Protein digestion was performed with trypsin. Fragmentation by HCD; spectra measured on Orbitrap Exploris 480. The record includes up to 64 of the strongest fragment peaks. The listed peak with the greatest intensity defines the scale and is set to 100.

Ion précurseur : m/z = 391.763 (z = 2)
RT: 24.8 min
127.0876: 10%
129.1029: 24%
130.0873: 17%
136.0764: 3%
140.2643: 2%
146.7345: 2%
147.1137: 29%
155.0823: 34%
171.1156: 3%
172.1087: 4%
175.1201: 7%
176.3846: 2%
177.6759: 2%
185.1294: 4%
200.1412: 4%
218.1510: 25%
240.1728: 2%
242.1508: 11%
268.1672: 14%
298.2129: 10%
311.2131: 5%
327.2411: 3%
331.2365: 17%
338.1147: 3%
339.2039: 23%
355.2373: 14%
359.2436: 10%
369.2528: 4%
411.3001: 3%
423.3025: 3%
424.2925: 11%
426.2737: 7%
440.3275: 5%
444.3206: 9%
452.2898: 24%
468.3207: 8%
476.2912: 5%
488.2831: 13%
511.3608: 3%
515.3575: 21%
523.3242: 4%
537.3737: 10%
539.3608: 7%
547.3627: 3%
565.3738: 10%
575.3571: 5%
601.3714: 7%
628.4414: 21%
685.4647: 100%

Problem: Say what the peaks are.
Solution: y1 +K = 147.1137; y2 +A = 218.1510; y3 +L = 331.2365; y4 +L = 444.3206; y5 +A = 515.3575; y6 +L = 628.4414; y7 +G = 685.4647; b2 +PG = 155.0823; b3 +L = 268.1672; b4 +A = 339.2039; b5 +L = 452.2898; b6 +L = 565.3738; y1-H2O = 129.1029; y1-NH3 = 130.0873; y2-H2O = 200.1412; b6-H2O = 547.3627; a2 = 127.0876; a3 = 240.1728; a5 = 424.2925; internal GL = 171.1156; internal LA = 185.1294; internal GLA = 242.1508; internal LAL = 298.2129; internal GLAL = 355.2373; internal ALLA = 369.2528; internal LALL = 411.3001

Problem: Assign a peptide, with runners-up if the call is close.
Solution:
1. PGLALLAK, 99%

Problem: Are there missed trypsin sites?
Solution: No missed cleavages.

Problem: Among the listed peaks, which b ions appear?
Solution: b2, b3, b4, b5 and b6.

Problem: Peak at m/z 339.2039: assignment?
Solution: At m/z 339.2039 the ion is b4, which denotes the first 4 residues (PGLA), charge 1+.

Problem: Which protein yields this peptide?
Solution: Putative competence-damage inducible protein (cinA, A0A8S0XCI5), residues 207 to 214.